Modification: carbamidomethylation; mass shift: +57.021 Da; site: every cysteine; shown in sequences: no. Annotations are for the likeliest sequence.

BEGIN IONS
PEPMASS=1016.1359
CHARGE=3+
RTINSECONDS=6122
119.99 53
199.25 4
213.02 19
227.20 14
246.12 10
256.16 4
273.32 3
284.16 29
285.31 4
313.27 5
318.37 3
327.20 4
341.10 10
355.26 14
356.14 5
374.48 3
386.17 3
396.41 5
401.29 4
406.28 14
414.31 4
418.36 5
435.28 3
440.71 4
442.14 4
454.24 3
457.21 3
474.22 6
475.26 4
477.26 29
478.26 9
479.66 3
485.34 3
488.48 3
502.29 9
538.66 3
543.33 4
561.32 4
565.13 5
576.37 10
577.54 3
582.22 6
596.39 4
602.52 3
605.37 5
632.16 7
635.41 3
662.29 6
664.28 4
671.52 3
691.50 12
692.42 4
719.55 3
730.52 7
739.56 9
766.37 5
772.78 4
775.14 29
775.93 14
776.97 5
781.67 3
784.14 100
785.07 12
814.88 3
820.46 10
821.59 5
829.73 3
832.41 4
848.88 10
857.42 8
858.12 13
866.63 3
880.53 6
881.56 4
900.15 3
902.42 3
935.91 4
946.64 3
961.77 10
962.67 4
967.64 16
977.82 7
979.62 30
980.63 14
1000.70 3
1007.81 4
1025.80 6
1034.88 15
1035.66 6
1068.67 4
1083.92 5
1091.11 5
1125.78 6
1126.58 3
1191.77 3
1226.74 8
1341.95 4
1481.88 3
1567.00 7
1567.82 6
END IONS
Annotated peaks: 119.99 imm F; 246.12 y2; 406.28 y3; 477.26 y4; 478.26 y4 M+1; 543.33 b6-H2O; 561.32 b6; 576.37 y5; 577.54 y5 M+1; 662.29 b7; 691.50 y6; 692.42 y6 M+1; 775.14 y14-H2O++; 784.14 y14++; 820.46 y7; 821.59 y7 M+1; 857.42 y15++; 880.53 b9; 881.56 b9 M+1; 961.77 b19++; 967.64 y8; 979.62 b10; 980.63 b10 M+1; 1034.88 y19++; 1068.67 y9; 1125.78 y10; 1191.77 b12; 1226.74 y11
Candidates:
* FGAGLDTFAVPDAAFPENTGTFEDVACRA (prob. 99%)
PTMs: only the fixed ones
Chemical formula: C135H196N34O45S
Explained intensity: 52%
Bond coverage: 17 of 28
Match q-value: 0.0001
Source protein: Formylmethanofuran dehydrogenase subunit A (Mext_1826, A0ABF7PFH0)
Location: 520-548
Taxon: Methylorubrum extorquens
Observed mass: 3045.386 Da

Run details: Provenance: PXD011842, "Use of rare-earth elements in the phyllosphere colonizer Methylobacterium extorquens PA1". The sample was prepared from Methylorubrum extorquens PA1. The proteins had been digested by trypsin. Peptides were fragmented with HCD and the spectra were recorded on Orbitrap Fusion. Fragment masses are of low resolution, good to about 0.5 m/z.